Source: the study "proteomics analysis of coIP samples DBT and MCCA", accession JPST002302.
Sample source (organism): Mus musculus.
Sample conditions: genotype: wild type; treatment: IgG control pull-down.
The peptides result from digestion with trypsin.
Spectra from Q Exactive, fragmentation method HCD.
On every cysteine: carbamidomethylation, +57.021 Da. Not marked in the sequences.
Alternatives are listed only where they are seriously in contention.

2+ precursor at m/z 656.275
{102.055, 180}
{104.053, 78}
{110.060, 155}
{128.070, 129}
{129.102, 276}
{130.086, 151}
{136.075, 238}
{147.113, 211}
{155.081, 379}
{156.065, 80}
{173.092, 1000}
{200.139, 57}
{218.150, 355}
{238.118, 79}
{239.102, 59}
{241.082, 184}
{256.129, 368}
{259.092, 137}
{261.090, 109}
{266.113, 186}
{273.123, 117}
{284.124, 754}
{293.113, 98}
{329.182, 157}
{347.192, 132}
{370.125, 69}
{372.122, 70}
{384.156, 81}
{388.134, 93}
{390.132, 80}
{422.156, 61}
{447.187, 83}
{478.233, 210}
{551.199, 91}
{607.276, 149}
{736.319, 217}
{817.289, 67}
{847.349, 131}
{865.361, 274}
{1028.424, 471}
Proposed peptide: (pyro)-QEYDEM(ox)VAEAK (prob. 0.90)
Mods: cyclisation to pyroglutamate on the N-terminus and oxidation on M6
Formula: C55H82N12O23S
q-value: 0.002
Residues the ladder does not order: Q1-E2, Y3-A8
Peaks accounted for:
{102.055, 180} <immonium E>
{104.053, 78} <immonium M>
{110.060, 155} <n/a>
{128.070, 129} <n/a>
{129.102, 276} <y(1)-H2O>
{130.086, 151} <y(1)-NH3>
{136.075, 238} <immonium Y>
{147.113, 211} <y(1)>
{155.081, 379} <n/a>
{156.065, 80} <n/a>
{173.092, 1000} <n/a>
{200.139, 57} <y(2)-H2O>
{218.150, 355} <y(2)>
{238.118, 79} <n/a>
{239.102, 59} <n/a>
{241.082, 184} <b(2)>
{256.129, 368} <n/a>
{259.092, 137} <n/a>
{261.090, 109} <n/a>
{266.113, 186} <n/a>
{273.123, 117} <n/a>
{284.124, 754} <n/a>
{293.113, 98} <n/a>
{329.182, 157} <y(3)-H2O>
{347.192, 132} <y(3)>
{370.125, 69} <n/a>
{372.122, 70} <n/a>
{384.156, 81} <n/a>
{388.134, 93} <n/a>
{390.132, 80} <n/a>
{422.156, 61} <n/a>
{447.187, 83} <n/a>
{478.233, 210} <n/a>
{551.199, 91} <n/a>
{607.276, 149} <n/a>
{736.319, 217} <n/a>
{817.289, 67} <n/a>
{847.349, 131} <n/a>
{865.361, 274} <n/a>
{1028.424, 471} <n/a>